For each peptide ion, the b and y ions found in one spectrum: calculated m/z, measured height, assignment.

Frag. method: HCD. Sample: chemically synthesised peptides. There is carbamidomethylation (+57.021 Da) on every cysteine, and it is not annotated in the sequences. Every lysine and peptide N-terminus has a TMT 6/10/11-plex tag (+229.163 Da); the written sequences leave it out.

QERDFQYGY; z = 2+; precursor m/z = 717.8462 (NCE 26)
182.081/13 y1+
239.103/19 y2+
358.229/7 b1+
379.703/66 b4++
402.166/27 y3+
453.238/14 b5++
487.271/19 b2+
517.267/65 b6++
598.799/100 b7++
627.309/93 b8++
643.372/5 b3+
677.293/12 y5+
758.399/48 b4+
905.468/9 b5+
948.421/21 y7+
1033.526/33 b6+
1077.464/16 y8+
1196.590/11 b7+
1253.611/4 b8+

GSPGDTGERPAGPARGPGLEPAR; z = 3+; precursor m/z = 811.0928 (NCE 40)
175.119/56 y1+
287.192/22 b1+
343.209/83 y3+
374.224/39 b2+
472.251/2 y4+
528.298/6 b4+
543.773/22 b9++
560.815/3 y11++
585.336/2 y5+
589.325/2 y12++
643.325/100 b5+
656.328/5 b12++
673.370/26 y14++
739.410/18 y7+
740.373/5 b14++
744.373/10 b6+
751.421/13 y15++
796.431/42 y8+
801.394/14 b7+
818.424/6 b15++
844.453/4 y17++
894.977/40 y18++
895.461/32 b17++
923.971/4 b18++
930.437/20 b8+
952.490/6 y19++
980.514/4 b19++
1029.527/6 y21++
1045.035/10 b20++
1086.538/8 b9+
1093.561/8 b21++
1129.080/37 b22++
1345.734/9 y14+

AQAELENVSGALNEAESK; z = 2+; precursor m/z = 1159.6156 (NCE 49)
301.207/84 b1+
376.276/15 y1+
429.266/100 b2+
463.308/17 y2+
500.303/49 b3+
592.350/5 y3+
629.346/80 b4+
663.387/6 y4+
742.430/20 b5+
792.430/2 y5+
871.472/18 b6+
906.473/1 y6+
985.515/13 b7+
1084.584/1 b8+

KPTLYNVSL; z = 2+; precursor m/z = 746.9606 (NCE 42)
132.102/10 y1+
219.134/20 y2+
449.810/88 b4++
531.342/77 b5++
587.428/59 b1+
588.363/100 b6++
637.897/5 b7++
684.481/1 b2+
785.529/7 b3+
898.613/9 b4+
1061.676/4 b5+
1175.719/8 b6+

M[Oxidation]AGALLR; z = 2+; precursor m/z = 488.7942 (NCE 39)
175.119/100 y1+
288.203/5 y2+
377.206/5 b1+
401.287/3 y3+
472.324/3 y4+
505.264/4 b3+
529.346/17 y5+
576.301/18 b4+
600.383/45 y6+
689.385/15 b5+
802.469/2 b6+

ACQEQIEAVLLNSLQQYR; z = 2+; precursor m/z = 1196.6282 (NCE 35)
175.119/46 y1+
301.207/44 b1+
338.182/13 y2+
461.238/36 b2+
466.241/18 y3+
589.297/44 b3+
594.299/13 y4+
707.383/11 y5+
718.339/60 b4+
794.416/25 y6+
846.398/100 b5+
908.458/31 y7+
959.482/48 b6+
1021.543/36 y8+
1088.524/71 b7+
1134.627/58 y9+
1159.562/74 b8+
1233.695/33 y10+
1258.630/66 b9+
1304.732/45 y11+
1371.714/35 b10+
1433.775/61 y12+
1484.798/11 b11+
1546.859/24 y13+
1674.917/15 y14+
1803.960/14 y15+

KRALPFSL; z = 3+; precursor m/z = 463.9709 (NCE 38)
132.102/100 y1+
219.134/93 y2+
294.218/2 b1++
372.268/25 b2++
407.787/36 b3++
463.255/9 y4+
512.855/59 b5++
576.339/2 y5+
586.389/91 b6++
629.905/36 b7++

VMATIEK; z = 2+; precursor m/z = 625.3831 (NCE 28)
329.239/100 b1+
376.276/49 y1+
460.279/34 b2+
505.318/32 y2+
531.316/32 b3+
618.402/16 y3+
632.364/19 b4+
719.450/23 y4+
745.448/11 b5+
790.487/22 y5+
874.491/12 b6+
921.528/42 y6+

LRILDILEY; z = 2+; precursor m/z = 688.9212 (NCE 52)
182.081/20 y1+
343.254/18 b1+
363.265/12 b4++
420.779/100 b5++
477.321/2 b6++
499.355/13 b2+
612.439/5 b3+
725.523/7 b4+
840.550/32 b5+
953.635/1 b6+

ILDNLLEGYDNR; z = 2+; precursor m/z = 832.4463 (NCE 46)
175.119/40 y1+
289.162/100 y2+
343.254/42 b1+
404.189/2 y3+
456.338/13 b2+
567.252/2 y4+
571.365/47 b3+
624.274/16 y5+
685.408/42 b4+
753.316/3 y6+
798.492/15 b5+
866.400/1 y7+
911.576/3 b6+
979.484/2 y8+
1093.527/5 y9+
1208.554/2 y10+

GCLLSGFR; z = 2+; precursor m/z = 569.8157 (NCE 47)
175.119/76 y1+
287.192/18 b1+
322.187/6 y2+
379.209/11 y3+
447.222/100 b2+
466.241/13 y4+
560.306/69 b3+
579.325/10 y5+
673.390/30 b4+
692.409/7 y6+
760.422/18 b5+
817.444/11 b6+
852.440/3 y7+

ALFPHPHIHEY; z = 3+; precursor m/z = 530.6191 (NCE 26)
182.081/15 y1+
311.124/4 y2+
349.666/3 y5++
398.193/38 y6++
398.239/33 b5++
414.291/11 b2+
446.766/3 b6++
448.183/20 y3+
515.295/40 b7++
561.267/6 y4+
561.360/100 b3+
571.837/45 b8++
640.367/82 b9++
658.413/14 b4+
698.326/8 y5+
704.888/14 b10++
932.437/3 y7+

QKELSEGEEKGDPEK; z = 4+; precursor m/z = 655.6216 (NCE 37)
358.229/3 b1+
376.276/10 y1+
422.768/10 b3++
479.310/6 b4++
505.318/2 y2+
522.826/4 b5++
566.342/3 y6++
587.348/5 b6++
602.371/64 y3+
615.858/2 b7++
616.022/2 b10+++
630.864/2 y7++
635.029/2 b11+++
673.372/100 b12+++
680.380/4 b8++
717.398/1 y4+
723.896/4 y9++
744.901/3 b9++
748.737/2 b14+++
754.753/4 y14+++
774.419/3 y5+
788.417/2 y10++
831.933/4 y11++
888.475/2 y12++
1009.554/5 b12++

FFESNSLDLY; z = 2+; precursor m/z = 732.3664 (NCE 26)
182.081/8 y1+
295.165/15 y2+
377.239/2 b1+
410.192/1 y3+
524.307/6 b2+
653.350/21 b3+
740.382/11 b4+
854.425/26 b5+
941.457/32 b6+
1054.541/16 b7+
1169.568/100 b8+
1282.652/7 b9+